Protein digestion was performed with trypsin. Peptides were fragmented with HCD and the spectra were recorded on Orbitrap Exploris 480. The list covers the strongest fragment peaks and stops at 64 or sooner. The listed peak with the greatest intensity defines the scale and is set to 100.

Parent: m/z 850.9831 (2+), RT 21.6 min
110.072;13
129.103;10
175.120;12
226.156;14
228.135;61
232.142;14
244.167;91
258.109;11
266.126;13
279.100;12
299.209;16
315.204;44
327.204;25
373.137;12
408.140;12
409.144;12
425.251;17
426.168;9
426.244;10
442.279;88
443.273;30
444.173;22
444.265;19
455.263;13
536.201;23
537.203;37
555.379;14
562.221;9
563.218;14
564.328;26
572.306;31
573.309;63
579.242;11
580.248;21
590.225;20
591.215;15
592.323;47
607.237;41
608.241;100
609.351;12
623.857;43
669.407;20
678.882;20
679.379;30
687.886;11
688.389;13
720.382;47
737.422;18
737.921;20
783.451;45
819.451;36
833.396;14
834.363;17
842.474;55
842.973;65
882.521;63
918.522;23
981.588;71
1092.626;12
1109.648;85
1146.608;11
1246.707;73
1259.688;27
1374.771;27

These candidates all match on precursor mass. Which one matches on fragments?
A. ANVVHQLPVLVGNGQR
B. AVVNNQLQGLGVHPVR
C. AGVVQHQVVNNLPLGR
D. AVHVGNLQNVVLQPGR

Result: C, AGVVQHQVVNNLPLGR. Matches (b and y ions) = 2 for A, 1 for B, 23 for C and 5 for D.

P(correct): 99%
Interpreted peaks: imm. H = 110.072, y_1 = 175.120, b_3 = 228.135, y_2 = 232.142, internal-QH = 266.126, a_4 = 299.209, b_4 = 327.204, y_4-NH3 = 425.251, y_4 = 442.279, b_5 = 455.263, a_6 = 564.328, b_6 = 592.323, y_11 2+ = 623.857, y_6 = 669.407, b_13 2+ = 678.882, y_12-NH3 2+ = 679.379, y_12 2+ = 687.886, y_12 2+ 13C = 688.389, b_7 = 720.382, y_13 2+ = 737.422, y_13 2+ 13C = 737.921, y_7 = 783.451, b_8 = 819.451, prec-NH3 2+ = 842.474, prec-NH3 2+ 13C = 842.973, y_8 = 882.521, b_9 = 918.522, y_9 = 981.588, y_10-NH3 = 1092.626, y_10 = 1109.648, b_11 = 1146.608, y_11 = 1246.707, b_12 = 1259.688, y_12 = 1374.771